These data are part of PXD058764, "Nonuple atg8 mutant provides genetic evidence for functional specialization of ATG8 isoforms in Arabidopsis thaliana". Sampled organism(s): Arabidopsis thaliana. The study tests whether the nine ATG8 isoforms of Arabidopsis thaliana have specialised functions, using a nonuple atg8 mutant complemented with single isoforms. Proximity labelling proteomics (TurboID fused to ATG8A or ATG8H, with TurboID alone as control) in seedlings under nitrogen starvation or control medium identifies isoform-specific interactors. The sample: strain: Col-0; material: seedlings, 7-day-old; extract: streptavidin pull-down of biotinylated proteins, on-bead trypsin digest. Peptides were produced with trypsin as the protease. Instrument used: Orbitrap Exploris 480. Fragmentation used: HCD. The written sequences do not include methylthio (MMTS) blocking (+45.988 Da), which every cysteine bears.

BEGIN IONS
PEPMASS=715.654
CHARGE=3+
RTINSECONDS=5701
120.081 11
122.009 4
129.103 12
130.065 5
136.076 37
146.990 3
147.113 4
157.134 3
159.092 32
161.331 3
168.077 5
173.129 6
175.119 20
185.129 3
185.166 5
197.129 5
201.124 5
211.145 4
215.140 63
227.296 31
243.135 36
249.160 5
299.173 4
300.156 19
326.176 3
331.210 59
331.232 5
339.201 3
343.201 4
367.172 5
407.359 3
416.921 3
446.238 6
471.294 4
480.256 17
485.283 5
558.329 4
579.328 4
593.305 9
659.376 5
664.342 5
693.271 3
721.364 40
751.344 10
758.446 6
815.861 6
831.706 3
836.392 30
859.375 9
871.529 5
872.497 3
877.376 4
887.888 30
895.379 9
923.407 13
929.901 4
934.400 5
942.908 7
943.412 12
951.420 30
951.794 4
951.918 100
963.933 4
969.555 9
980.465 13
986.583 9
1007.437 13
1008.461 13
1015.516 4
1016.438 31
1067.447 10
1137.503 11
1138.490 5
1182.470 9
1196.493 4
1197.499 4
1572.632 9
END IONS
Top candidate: LEGAGSEAGTLWDDGAFDGVR + a sodium ion in place of a proton (+21.982 Da) (site open)
How sure: highly likely, 90%
Measured neutral mass: 2143.940 Da
Ions assigned: y1 at 175.12; y3 at 331.21; y4 at 446.24; y5 at 593.31; y6 at 664.34; y7 at 721.36; y8 at 836.39; y9 at 951.42; y10 at 1137.50; y15^2+ at 815.86; y16^2+ at 859.38; y17^2+ at 887.89; y18^2+ at 923.41; y19^2+ at 951.92; y20^2+ at 1016.44; b2 at 243.14; b3 at 300.16; b10 at 895.38; b11 at 1008.46; y9-17 at 934.40; y19-18^2+ at 942.91; y19-17^2+ at 943.41; y20-18^2+ at 1007.44; b10-18 at 877.38; a2 at 215.14; a11 at 980.47; internal-AGTL at 343.20; immonium F at 120.08; immonium W at 159.09